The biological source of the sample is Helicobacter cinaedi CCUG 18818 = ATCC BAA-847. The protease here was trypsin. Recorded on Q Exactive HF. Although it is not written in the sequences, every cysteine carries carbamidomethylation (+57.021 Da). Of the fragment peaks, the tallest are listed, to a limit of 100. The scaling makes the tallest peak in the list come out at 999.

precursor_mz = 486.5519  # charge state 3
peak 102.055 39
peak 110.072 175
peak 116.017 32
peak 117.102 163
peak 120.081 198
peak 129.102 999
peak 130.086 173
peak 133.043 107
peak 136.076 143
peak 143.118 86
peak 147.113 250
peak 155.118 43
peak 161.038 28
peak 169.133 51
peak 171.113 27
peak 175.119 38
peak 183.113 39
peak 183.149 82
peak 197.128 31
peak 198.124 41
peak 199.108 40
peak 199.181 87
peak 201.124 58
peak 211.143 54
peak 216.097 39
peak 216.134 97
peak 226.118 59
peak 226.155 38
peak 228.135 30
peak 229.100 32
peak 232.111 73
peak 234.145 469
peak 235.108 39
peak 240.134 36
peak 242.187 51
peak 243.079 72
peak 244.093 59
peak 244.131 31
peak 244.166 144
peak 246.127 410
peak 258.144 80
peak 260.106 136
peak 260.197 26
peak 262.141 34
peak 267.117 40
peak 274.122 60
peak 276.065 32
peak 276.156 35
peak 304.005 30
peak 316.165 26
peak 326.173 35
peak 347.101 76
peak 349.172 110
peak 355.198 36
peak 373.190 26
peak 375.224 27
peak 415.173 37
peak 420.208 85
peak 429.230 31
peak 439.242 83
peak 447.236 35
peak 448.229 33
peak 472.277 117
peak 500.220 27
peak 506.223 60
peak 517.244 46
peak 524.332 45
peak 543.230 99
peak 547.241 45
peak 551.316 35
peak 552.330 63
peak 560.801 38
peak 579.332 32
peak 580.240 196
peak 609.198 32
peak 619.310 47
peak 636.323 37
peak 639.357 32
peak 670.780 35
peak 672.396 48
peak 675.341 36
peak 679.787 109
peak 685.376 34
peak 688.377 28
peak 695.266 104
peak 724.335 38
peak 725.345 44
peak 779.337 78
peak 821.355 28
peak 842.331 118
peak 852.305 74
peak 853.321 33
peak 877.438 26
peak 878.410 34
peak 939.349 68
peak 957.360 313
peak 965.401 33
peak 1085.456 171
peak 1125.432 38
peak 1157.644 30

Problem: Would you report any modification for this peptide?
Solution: No, nothing to report.

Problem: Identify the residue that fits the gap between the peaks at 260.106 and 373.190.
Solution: The match is leucine or isoleucine (L/I): gap 113.084, residue mass 113.084.

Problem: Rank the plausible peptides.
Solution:
- VCIKDFDCADSK - 0.99

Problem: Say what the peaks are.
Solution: 120.081 = imm. F; 129.102 = y1-H2O+; 130.086 = y1-NH3+; 133.043 = imm. C(cam); 147.113 = y1+; 216.134 = y2-H2O+; 232.111 = a2+; 234.145 = y2+; 260.106 = b2+; 347.101 = int DCA; 349.172 = y3+; 373.190 = b3+; 420.208 = y4+; 506.223 = int KDFD; 517.244 = int CIKD; 543.230 = y9++; 580.240 = y5+; 670.780 = y11-H2O++; 679.787 = y11++; 695.266 = y6+; 842.331 = y7+; 878.410 = b7+; 939.349 = y8-H2O+; 957.360 = y8+; 1085.456 = y9+

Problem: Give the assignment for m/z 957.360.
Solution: Ion y8+ is the peak at m/z 957.360: the last 8 residues (DFDCADSK), charge 1+.